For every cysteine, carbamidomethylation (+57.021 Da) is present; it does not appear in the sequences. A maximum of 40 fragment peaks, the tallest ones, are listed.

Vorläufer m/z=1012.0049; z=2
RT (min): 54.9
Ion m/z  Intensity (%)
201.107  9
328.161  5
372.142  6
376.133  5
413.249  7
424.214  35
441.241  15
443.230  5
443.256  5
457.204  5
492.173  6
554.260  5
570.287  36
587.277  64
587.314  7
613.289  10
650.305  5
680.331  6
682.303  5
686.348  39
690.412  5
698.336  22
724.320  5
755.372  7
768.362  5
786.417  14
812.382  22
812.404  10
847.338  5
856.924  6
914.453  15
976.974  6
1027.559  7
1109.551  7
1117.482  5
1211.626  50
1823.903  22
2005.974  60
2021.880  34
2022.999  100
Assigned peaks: 424.214 (y3 +YNK); 587.277 (y4 +Y); 686.348 (y5 +V); 914.453 (y7 +EV); 1211.626 (y10 +PSI); 1823.903 (y15); 441.241 (b4); 570.287 (b5 +E); 698.336 (b6 +Q); 812.382 (b7 +N); 1109.551 (b10 +PSI); 680.331 (b6-H2O); 413.249 (a4); 2022.999 (p)
Best candidate: AQIQEQNPSIEVVYYNK (0.99)
Modifications: none
Chemical formula: C90H139N23O30
Monoisotopic mass: 2022.0058 Da
Mass error: -5.2 ppm
Explained intensity: 64%
Bonds covered: 9 of 16
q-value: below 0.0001
Taxon: Bos taurus
Measured neutral mass: 2021.995 Da
Residues whose order the peaks leave open: A1-Q2, I3-Q4, P8-I10, E11-V12, Y15-K17

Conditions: This sample is of Bos taurus origin. The sample: material: pool of 4 embryos; time: 4-6 cell stage. Digestion protease: trypsin. MS/MS acquired on timsTOF.